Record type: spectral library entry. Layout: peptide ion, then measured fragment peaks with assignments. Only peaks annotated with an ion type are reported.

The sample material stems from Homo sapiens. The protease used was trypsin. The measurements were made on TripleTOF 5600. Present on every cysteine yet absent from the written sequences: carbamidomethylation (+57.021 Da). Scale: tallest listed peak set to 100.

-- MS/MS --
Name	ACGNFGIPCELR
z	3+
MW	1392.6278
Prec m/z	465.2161
# m/z,Int.,assignment
86.096,16,immonium L/I
120.081,6,immonium F
175.118,5,y1+
232.073,3,b2+
258.091,2,int(PC)
288.203,10,y2+
337.672,31,y5++
403.142,10,b4+
417.239,3,y3+
500.219,2,int(IPCE)
550.210,4,b5+
560.254,2,y4-NH3+
577.279,29,y4+
589.213,2,b6-H2O+
590.214,18,b6-NH3+
607.238,13,b6+
674.336,100,y5+
692.322,2,a7+
703.296,5,b7-NH3+
720.324,2,b7+
Estimated confidence: 99%

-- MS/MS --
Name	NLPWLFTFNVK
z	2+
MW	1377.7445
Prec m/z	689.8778
# m/z,Int.,assignment
86.096,13,immonium L/I
120.081,7,immonium F
159.094,9,immonium W
200.139,67,a2+
221.131,6,int(FT-CO)
228.138,10,b2+
231.112,5,int(FT-H2O)
249.123,8,int(FT)
256.147,38,int(PW-CO)
284.140,89,int(PW)
300.172,7,int(WL)
343.199,15,y3-NH3+
490.267,5,y4-NH3+
507.296,18,y4+
576.324,60,y9++
608.335,22,y5+
755.405,92,y6+
850.487,8,y7-H2O+
868.508,100,y7+
1054.566,15,y8+
1133.630,7,y9-H2O+
1134.600,5,y9-NH3+
1151.617,70,y9+
Estimated confidence: 99%

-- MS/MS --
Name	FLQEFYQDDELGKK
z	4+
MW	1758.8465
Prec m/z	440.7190
# m/z,Int.,assignment
84.044,31,immonium E-H2O
86.096,40,immonium L/I
101.071,20,immonium Q
120.082,100,immonium F
129.101,23,y1-H2O+
136.076,90,immonium Y
147.113,15,y1+
186.122,25,int(GK)
233.162,29,a2+
243.134,13,int(EL)
261.157,20,b2+
332.223,18,y3+
389.211,29,b3+
402.705,23,y7++
405.174,20,int(QEF)
445.318,44,y4+
457.742,63,y8-H2O++
458.218,40,y8-NH3++
500.260,16,b4-H2O+
518.255,24,b4+
548.269,38,y9++
556.339,29,y5-H2O+
665.326,26,b5+
689.394,23,y6+
804.421,49,y7+
Estimated confidence: 99%